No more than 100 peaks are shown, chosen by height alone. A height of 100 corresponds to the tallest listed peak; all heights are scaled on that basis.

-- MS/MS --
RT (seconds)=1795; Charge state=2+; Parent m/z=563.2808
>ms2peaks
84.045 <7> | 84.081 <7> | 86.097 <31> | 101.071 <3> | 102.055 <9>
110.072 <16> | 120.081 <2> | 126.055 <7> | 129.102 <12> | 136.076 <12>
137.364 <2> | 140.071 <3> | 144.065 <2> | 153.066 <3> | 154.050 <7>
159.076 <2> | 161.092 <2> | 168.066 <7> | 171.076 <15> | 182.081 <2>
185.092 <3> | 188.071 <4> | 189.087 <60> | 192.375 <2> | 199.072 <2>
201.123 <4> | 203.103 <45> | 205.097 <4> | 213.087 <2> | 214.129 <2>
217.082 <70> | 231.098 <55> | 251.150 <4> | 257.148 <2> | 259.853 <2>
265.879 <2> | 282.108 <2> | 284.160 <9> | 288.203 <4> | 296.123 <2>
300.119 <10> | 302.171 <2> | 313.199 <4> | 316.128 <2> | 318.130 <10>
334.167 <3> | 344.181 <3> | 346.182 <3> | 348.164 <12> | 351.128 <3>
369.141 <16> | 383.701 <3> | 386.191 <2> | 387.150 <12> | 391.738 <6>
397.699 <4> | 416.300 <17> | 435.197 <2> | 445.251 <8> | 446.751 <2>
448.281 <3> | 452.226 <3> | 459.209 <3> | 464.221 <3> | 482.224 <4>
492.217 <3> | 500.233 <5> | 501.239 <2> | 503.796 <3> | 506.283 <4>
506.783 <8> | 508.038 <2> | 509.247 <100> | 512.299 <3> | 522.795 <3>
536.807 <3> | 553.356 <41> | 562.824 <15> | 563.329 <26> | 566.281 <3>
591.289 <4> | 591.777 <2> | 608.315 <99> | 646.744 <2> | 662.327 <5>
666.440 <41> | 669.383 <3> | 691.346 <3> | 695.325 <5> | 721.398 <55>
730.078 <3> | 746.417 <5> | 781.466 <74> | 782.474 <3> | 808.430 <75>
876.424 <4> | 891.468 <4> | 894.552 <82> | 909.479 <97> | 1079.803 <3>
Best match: SETSLVGRNY
Assignment confidence: 99%
Mods: none
Chemical formula: C47H76N14O18
Theoretical neutral mass: 1124.5462 Da
Bonds covered: 8 of 9
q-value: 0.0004
Protein: Alpha-protein kinase 3 (ALPK3, Q96L96)
Location: 1456-1465
Species: Homo sapiens
Observed mass: 1124.547 Da
Residues the ladder does not order: S1-E2
Peak assignments:
84.05,immonium E-H2O
86.10,immonium L/I
102.06,immonium E
136.08,immonium Y
182.08,y1
189.09,a2
199.07,b2-H2O
201.12,int(SL)
214.13,int(GR)
217.08,b2
284.16,int(TSL-H2O)
296.12,y2
300.12,b3-H2O
302.17,int(TSL)
313.20,int(VGR)
318.13,b3
387.15,b4-H2O
435.20,y3-NH3
452.23,y3
492.22,y4-NH3
500.23,b5-H2O
501.24,b5-H2O M+1
509.25,y4
591.29,y5-NH3
608.32,y5
721.40,y6
808.43,y7
891.47,y8-H2O
909.48,y8
Probable second peptide in the scan: TELDLHKRL (2+, m/z 562.83): b2 231.10, y2 288.20, b3 344.18, y3 416.30, b4 459.21, y4 553.36, y5 666.44, y6 781.47, y7 894.55

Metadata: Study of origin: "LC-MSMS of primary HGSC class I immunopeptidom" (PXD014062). Sample organism: Homo sapiens. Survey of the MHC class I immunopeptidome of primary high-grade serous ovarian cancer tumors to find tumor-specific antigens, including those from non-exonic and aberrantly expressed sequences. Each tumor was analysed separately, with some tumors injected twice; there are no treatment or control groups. Protease digestion: not performed. Acquisition was done on Q Exactive HF.